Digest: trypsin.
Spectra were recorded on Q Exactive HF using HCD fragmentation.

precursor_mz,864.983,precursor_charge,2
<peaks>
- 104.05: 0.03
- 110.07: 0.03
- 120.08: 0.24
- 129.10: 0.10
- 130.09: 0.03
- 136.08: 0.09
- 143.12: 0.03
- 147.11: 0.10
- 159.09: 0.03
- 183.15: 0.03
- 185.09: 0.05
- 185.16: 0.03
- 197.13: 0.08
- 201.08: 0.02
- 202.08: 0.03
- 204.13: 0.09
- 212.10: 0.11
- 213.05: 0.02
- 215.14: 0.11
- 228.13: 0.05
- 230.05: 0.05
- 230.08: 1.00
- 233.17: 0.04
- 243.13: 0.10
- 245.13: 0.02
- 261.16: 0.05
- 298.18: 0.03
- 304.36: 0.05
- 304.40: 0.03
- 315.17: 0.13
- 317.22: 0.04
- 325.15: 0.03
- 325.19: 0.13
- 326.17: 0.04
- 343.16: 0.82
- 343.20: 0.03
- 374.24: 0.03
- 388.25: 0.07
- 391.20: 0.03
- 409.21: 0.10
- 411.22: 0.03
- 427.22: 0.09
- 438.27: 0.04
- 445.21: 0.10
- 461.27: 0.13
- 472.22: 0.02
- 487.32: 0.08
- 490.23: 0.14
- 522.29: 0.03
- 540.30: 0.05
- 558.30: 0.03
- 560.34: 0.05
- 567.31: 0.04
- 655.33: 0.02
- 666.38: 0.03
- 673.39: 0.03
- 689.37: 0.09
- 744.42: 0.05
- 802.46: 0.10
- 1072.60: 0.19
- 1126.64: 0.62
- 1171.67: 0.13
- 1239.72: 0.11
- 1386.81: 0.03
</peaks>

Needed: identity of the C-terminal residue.
Lysine (K).

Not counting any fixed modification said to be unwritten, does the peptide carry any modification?
None.

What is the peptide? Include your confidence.
DNLFLPNILEVSGLGK
Assignment confidence: 99%
Other possibilities: none found

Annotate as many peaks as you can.
120.08 immonium F
129.10 y1-H2O
130.09 y1-NH3
147.11 y1
202.08 a2
204.13 y2
212.10 internal-PN
213.05 b2-NH3
215.14 internal-LE-CO
228.13 internal-NL
230.08 b2
233.17 internal-LF-CO
243.13 internal-LE
261.16 internal-LF
315.17 a3
317.22 y3
325.15 b3-H2O
325.19 internal-LPN
343.16 b3
374.24 y4
438.27 internal-LPNI
461.27 y5
472.22 b4-H2O
490.23 b4
560.34 y6
567.31 internal-PNILE
666.38 internal-PNILEV
689.37 y7
802.46 y8
1126.64 y11
1239.72 y12
1386.81 y13

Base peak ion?
The signal at m/z 230.08 corresponds to b2, namely the first 2 residues (DN), charge 1+.

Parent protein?
3-beta hydroxysteroid dehydrogenase/isomerase domain-containing protein (PCOR1329_LOCUS40133, A0ABN9TL35, Prorocentrum cordatum), residues 141 to 156.

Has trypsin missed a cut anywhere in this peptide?
None were missed.

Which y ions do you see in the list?
y1, y2, y3, y4, y5, y6, y7, y8, y11, y12 and y13.